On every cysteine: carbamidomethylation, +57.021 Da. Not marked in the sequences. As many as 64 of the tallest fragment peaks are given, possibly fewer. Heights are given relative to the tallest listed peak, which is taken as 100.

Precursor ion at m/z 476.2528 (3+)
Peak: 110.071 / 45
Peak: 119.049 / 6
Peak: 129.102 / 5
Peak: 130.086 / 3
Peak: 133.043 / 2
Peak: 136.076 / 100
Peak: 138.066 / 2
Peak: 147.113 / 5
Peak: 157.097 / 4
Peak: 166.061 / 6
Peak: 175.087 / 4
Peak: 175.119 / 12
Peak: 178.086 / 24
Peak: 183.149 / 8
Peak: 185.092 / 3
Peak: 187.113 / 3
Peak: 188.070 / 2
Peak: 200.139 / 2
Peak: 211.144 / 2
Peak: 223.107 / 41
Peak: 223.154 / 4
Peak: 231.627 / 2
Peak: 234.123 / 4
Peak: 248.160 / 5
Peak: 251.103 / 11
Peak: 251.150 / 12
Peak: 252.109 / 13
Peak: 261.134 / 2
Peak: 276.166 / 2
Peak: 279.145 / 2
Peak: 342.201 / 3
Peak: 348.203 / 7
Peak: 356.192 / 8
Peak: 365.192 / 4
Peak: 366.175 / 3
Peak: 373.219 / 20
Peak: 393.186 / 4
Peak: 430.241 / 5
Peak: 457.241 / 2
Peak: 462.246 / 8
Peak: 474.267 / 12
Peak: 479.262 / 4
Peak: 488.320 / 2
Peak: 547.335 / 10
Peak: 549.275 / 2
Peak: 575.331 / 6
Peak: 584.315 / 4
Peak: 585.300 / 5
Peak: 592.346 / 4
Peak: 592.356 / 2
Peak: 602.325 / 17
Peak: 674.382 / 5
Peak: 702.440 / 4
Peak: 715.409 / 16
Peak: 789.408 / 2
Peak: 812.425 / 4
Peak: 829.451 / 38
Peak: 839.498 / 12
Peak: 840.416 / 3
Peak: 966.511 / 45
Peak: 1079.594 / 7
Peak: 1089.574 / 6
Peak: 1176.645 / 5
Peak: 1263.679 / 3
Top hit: YSPLHNIQTPTR
Assignment confidence: almost certain, 99%
Calculated mass: 1425.7365 Da; Explained intensity: 76%; Bonds covered: 11 of 11; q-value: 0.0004; Observed mass: 1425.737 Da; Order not fixed by the main ion series: none
Fragment annotation: 136.076 -> imm. Y; 110.071 -> imm. H; 966.511 -> y8; 223.107 -> a2; 829.451 -> y7; 373.219 -> y3; 602.325 -> y5; 715.409 -> y6; 252.109 -> int(HN); 251.150 -> int(LH); 175.119 -> y1; 474.267 -> y4; 251.103 -> b2; 183.149 -> int(PL-CO); 462.246 -> int(PLHN); 356.192 -> y3-NH3; 348.203 -> int(PLH); 1079.594 -> y9; 575.331 -> int(PLHNI); 1176.645 -> y10; 585.300 -> y5-NH3; 812.425 -> y7-NH3; 223.154 -> int(LH-CO); 365.192 -> int(LHN); 157.097 -> int(SP-CO); 584.315 -> y5-H2O; 187.113 -> y3++; 185.092 -> int(SP); 1263.679 -> y11; 457.241 -> y4-NH3; 276.166 -> y2; 211.144 -> int(PL)

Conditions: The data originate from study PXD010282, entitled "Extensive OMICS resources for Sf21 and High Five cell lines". The study covers Spodoptera frugiperda and Trichoplusia ni. Sample conditions: strain: Sf21; material: cells; extract: tryptic peptides, high pH reversed-phase prefractionated; method: MaxQuant Andromeda peak list, HCD FTMS. Proteolysis: trypsin. Where isotope peaks gave a fragment's charge, it was converted to its singly charged m/z.